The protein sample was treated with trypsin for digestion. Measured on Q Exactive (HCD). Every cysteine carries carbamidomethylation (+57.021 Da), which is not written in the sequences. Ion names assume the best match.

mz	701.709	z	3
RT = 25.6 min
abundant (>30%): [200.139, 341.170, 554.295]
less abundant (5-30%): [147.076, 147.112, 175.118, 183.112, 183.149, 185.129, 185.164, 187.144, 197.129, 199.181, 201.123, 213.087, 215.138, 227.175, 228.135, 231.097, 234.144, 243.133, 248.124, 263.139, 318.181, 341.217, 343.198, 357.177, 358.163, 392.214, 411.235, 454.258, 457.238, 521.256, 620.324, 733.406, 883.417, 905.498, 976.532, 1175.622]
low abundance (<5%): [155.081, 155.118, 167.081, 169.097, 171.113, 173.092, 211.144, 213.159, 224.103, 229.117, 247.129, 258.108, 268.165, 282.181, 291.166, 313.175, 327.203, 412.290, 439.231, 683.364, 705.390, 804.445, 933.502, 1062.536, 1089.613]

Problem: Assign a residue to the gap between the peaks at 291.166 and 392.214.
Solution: A gap of 101.048 fits threonine (T), residue mass 101.048.

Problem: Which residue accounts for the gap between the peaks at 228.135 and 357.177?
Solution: The spacing comes out at 129.042. That corresponds to glutamate (E), residue mass 129.043.

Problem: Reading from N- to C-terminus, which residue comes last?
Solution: Lysine, symbol K.

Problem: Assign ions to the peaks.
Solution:
147.112	y1
234.144	y2
291.166	y3
392.214	y4
521.256	y5
620.324	y6
733.406	y7
804.445	y8
905.498	y9
976.532	y10
1089.613	y11
228.135	b2
357.177	b3
883.417	b9-H2O
200.139	a2

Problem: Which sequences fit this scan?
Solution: NIEEGGSLTIIATALVETGSK
Est. probability: 99%
Other possibilities: none in contention